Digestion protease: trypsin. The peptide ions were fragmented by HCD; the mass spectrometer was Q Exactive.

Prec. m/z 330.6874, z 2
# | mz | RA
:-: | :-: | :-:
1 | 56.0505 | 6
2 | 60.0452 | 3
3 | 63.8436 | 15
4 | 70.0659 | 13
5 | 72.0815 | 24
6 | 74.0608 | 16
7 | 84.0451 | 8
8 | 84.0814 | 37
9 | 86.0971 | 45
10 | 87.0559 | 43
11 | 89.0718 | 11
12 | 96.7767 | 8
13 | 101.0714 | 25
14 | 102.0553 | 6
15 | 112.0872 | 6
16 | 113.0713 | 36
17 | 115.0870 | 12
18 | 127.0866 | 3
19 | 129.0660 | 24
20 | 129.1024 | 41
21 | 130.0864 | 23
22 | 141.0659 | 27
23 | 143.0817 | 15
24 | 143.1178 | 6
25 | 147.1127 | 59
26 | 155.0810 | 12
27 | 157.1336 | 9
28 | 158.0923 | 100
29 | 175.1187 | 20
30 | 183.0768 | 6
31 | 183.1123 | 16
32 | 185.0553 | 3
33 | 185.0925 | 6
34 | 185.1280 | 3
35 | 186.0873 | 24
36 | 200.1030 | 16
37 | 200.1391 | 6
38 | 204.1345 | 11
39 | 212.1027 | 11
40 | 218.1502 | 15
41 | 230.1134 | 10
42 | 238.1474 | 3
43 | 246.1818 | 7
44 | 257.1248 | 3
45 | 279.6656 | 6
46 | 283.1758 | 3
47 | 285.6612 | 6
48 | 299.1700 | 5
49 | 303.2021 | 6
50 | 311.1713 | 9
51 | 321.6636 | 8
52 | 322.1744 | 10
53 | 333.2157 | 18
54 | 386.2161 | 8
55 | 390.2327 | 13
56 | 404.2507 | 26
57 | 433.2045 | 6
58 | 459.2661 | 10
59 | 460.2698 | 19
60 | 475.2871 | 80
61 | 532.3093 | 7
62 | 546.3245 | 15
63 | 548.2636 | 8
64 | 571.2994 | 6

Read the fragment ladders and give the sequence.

Since the precursor at m/z 330.6874 has charge 2+, its neutral mass is 659.360 Da.

Beginning at water plus a proton (19.018), read the y ions from the C-terminus:
y1 147.1127: +128.0949 = K
y2 246.1818: +99.0691 = V
y3 333.2157: +87.0339 = S
y4 404.2507: +71.0350 = A
y5 475.2871: +71.0364 = A
y6 546.3245: +71.0374 = A
The gap from the last y ion to the whole peptide (MH+) is 114.04, which corresponds to G with the terminal +57.02

b series, read from the N-terminus, starting from a proton (1.007):
b2 186.0873: +185.0800 = a gap that may be A + N, or G + Q (this step gives no order)
b3 257.1248: +71.0375 = A

Match = [+57.0215]-GAAASVK, mass (calc.) = 659.360 Da.

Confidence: 85%
Matched peaks:
* 147.1127 = y1
* 246.1818 = y2
* 333.2157 = y3
* 404.2507 = y4
* 475.2871 = y5
* 238.1474 = y5++
* 546.3245 = y6
* 186.0873 = b2
* 257.1248 = b3
* 129.1024 = y1-H2O
* 130.0864 = y1-NH3
* 87.0559 = a1
* 158.0923 = a2
* 322.1744 = precursor-NH3++
* 115.0870 = internal-AA-CO
* 143.0817 = internal-AA
* 212.1027 = internal-AAS-H2O
* 230.1134 = internal-AAS
* 60.0452 = imm(S)
* 72.0815 = imm(V)
* 84.0814 = imm(K-NH3)